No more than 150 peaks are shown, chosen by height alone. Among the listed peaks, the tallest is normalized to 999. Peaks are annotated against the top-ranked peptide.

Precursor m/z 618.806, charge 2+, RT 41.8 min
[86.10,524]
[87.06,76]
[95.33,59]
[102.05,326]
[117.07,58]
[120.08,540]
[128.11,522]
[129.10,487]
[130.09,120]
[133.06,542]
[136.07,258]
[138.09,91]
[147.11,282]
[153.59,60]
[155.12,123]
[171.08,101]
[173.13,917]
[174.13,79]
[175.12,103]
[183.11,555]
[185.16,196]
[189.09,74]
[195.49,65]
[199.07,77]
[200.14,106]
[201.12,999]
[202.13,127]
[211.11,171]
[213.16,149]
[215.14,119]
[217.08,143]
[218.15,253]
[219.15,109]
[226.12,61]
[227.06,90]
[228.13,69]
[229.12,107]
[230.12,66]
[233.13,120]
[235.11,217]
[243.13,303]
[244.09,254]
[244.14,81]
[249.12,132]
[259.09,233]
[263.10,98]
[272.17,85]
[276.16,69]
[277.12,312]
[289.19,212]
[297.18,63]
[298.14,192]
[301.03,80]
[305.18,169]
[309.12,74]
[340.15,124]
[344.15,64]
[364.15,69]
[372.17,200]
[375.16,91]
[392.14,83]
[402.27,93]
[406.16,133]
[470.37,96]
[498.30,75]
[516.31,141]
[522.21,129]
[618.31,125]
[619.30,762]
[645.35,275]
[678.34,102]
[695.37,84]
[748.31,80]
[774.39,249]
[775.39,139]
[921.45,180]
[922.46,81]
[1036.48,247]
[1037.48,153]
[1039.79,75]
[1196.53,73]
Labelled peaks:
| m/z | ion |
|---|---|
| 86.10 | imm. L/I |
| 87.06 | imm. N |
| 102.05 | imm. E |
| 120.08 | imm. F |
| 129.10 | y1-H2O |
| 130.09 | y1-NH3 |
| 147.11 | y1 |
| 173.13 | a2 |
| 174.13 | a2 isotope |
| 183.11 | b2-H2O |
| 189.09 | internal TD-CO |
| 199.07 | internal TD-H2O |
| 200.14 | y2-H2O |
| 201.12 | b2 |
| 202.13 | b2 isotope |
| 217.08 | internal TD |
| 218.15 | y2 |
| 228.13 | internal NL |
| 235.11 | internal DF-CO |
| 244.09 | internal EN |
| 249.12 | internal FE-CO |
| 259.09 | internal EE |
| 263.10 | internal DF |
| 277.12 | internal FE |
| 289.19 | y3 |
| 298.14 | b3-H2O |
| 392.14 | internal DFE |
| 402.27 | y4 |
| 406.16 | internal FEE |
| 516.31 | y5 |
| 645.35 | y6 |
| 774.39 | y7 |
| 775.39 | y7 isotope |
| 921.45 | y8 |
| 1036.48 | y9 |
| 1037.48 | y9 isotope |
Match: VTDFEENLAAK
Confidence in the match: almost certain
Lower-ranked matches: n/a
PTMs: none; Calculated mass: 1235.6034 Da; Backbone bonds with an ion: 9 of 10; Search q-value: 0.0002; Taxon: Nitrospira moscoviensis; Observed mass: 1235.597 Da; Order not shown by the fragments: V1-T2

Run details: The biological material was derived from Nitrospira moscoviensis. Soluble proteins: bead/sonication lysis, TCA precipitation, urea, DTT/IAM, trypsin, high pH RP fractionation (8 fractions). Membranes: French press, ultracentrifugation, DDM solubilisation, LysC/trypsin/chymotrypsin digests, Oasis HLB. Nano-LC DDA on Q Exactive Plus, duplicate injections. Sample conditions: run type: fraction series; strain: M-1; genome: NZ_CP011801.1; material: cells; medium: NOB mineral salts medium with nitrite; setting: membrane bioreactor, steady state; extract: soluble protein fraction, high pH reversed-phase fractionated; fraction: high pH fraction 2. Protease for the digest: trypsin.